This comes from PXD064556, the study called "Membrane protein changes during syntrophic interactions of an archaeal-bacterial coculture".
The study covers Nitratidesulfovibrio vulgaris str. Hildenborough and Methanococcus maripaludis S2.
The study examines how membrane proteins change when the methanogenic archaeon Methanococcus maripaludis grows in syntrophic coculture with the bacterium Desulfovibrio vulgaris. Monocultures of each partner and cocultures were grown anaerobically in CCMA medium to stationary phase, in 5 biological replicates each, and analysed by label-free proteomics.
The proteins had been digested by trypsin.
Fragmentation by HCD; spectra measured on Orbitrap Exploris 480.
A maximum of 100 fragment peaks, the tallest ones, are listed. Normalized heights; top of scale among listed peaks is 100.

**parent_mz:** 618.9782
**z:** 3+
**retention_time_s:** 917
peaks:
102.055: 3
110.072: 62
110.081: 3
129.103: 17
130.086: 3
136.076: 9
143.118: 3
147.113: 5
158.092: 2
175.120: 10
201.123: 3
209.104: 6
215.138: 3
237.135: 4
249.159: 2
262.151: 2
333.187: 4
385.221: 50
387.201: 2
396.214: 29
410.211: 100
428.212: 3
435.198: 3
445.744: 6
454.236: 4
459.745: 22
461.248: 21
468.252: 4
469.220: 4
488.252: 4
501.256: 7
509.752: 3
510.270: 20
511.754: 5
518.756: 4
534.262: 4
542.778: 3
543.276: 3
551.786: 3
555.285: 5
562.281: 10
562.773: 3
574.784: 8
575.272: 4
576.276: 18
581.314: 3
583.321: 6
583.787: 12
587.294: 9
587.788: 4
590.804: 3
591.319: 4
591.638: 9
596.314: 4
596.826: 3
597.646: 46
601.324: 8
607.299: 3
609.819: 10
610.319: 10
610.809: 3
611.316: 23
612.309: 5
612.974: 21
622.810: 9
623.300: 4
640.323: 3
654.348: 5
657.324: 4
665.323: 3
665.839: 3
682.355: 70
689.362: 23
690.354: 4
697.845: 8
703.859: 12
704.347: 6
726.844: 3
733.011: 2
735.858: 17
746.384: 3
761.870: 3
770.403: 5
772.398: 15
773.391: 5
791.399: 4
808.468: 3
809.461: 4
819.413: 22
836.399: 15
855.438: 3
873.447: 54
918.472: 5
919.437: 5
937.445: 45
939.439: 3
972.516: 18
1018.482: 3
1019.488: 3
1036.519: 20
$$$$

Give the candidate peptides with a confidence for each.
- RLDPEAHVTM[+15.9949]IDQASR (99%)

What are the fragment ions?
imm E at 102.055; imm H at 110.072; y(1)-NH3 at 158.092; y(1) at 175.120; VT internal at 201.123; AH internal at 209.104; HV internal at 237.135; y(2) at 262.151; y(3) at 333.187; b(3) at 385.221; b(7)^2 at 410.211; PEAH internal at 435.198; b(8)^2 at 459.745; y(4) at 461.248; y(8)^2 at 469.220; y(9)-H2O^2 at 509.752; b(9)^2 at 510.270; y(9)^2 at 518.756; b(10)-H2O^2 at 574.784; b(10)-NH3^2 at 575.272; y(5) at 576.276; a(5) at 583.321; b(10)^2 at 583.787; y(10)^2 at 587.294; precursor-CH4SO^3 at 597.646; b(5) at 611.316; precursor-H2O^3 at 612.974; y(11)^2 at 622.810; b(11)^2 at 640.323; b(6)-NH3 at 665.323; b(6) at 682.355; y(6) at 689.362; b(12)^2 at 697.845; y(13)-CH4SO^2 at 703.859; y(13)-H2O^2 at 726.844; y(13)^2 at 735.858; b(13)^2 at 761.870; y(7)-CH4SO at 772.398; b(7) at 819.413; y(7) at 836.399; y(8)-CH4SO at 873.447; b(8) at 918.472; y(8)-H2O at 919.437; y(8) at 937.445; y(9)-CH4SO at 972.516; y(9)-NH3 at 1019.488; y(9) at 1036.519

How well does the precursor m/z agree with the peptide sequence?
The theoretical value, m/z 618.9757, yields a relative error of +4.0 ppm.

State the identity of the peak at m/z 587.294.
That peak, m/z 587.294, is y(10)^2: the last 10 residues (HVTMIDQASR), charge 2+.

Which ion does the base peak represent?
Ion b(7)^2 is the peak at m/z 410.211: the first 7 residues (RLDPEAH), charge 2+.